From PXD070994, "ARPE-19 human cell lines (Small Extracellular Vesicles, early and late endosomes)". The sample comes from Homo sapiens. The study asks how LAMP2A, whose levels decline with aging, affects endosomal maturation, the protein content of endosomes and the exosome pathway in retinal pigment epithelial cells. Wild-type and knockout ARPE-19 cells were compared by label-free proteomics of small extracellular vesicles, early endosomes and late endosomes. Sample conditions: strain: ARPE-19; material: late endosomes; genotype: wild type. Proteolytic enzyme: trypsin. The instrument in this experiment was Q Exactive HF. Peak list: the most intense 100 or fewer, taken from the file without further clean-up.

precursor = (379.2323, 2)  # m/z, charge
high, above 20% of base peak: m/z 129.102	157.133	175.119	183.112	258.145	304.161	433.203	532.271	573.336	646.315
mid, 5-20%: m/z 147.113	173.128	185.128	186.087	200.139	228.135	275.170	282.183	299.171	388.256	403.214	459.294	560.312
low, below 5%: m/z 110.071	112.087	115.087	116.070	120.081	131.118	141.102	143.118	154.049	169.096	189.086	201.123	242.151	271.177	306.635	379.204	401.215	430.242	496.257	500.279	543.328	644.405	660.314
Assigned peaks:
147.11,y1 +K
275.17,y2 +Q
388.26,y3 +I
459.29,y4 +A
573.34,y5 +N
185.13,b2 +AI
299.17,b3 +N
129.10,y1-18
258.15,y2-17
157.13,a2
271.18,a3
Top candidate: AINAIQK
Assignment confidence: strong, 95%
Formula: C33H60N10O10
Calculated monoisotopic mass: 756.4494 Da
Precursor mass error: +0.9 ppm
Share of listed intensity explained: 43%
Bonds covered: 5 of 6
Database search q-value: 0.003
Protein match: Dipeptidyl peptidase 1 (CTSC, P53634)